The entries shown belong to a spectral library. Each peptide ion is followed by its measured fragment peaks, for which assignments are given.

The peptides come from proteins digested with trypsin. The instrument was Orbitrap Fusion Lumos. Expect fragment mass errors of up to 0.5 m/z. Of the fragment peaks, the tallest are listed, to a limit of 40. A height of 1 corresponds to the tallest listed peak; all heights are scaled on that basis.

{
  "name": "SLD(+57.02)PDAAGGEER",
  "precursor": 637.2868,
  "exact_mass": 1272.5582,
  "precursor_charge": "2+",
  "mz": [173.18, 176.06, 201.13, 242.15, 287.15, 304.24, 355.22, 373.21, 385.18, 400.27, 451.37, 456.26, 471.27, 490.34, 491.36, 499.48, 527.26, 528.41, 537.46, 547.29, 566.35, 575.44, 596.96, 602.80, 618.28, 628.51, 647.41, 689.36, 703.38, 727.46, 777.37, 786.43, 804.40, 875.50, 884.50, 901.45, 988.55, 1073.47, 1099.52, 1139.58],
  "int": [0.07, 0.01, 0.04, 0.02, 0.04, 0.02, 0.02, 0.07, 0.03, 0.02, 0.09, 0.03, 0.01, 0.02, 0.01, 0.02, 0.02, 0.03, 0.22, 0.11, 0.01, 0.01, 0.02, 0.05, 0.13, 0.03, 0.02, 0.14, 0.08, 0.01, 0.01, 0.01, 0.13, 0.08, 0.02, 1.00, 0.10, 0.21, 0.01, 0.01],
  "annotation": ["a2", "", "b2", "", "y2-NH3", "y2", "b3-H2O", "b3", "", "", "y9²⁺", "", "", "y4", "", "", "", "y10-H2O²⁺", "y10²⁺", "y5", "", "", "", "", "y6", "prec-H2O²⁺", "", "y7", "", "b7", "", "", "y8", "", "", "y9", "", "y10", "b11", ""]
}
Confidence: 90%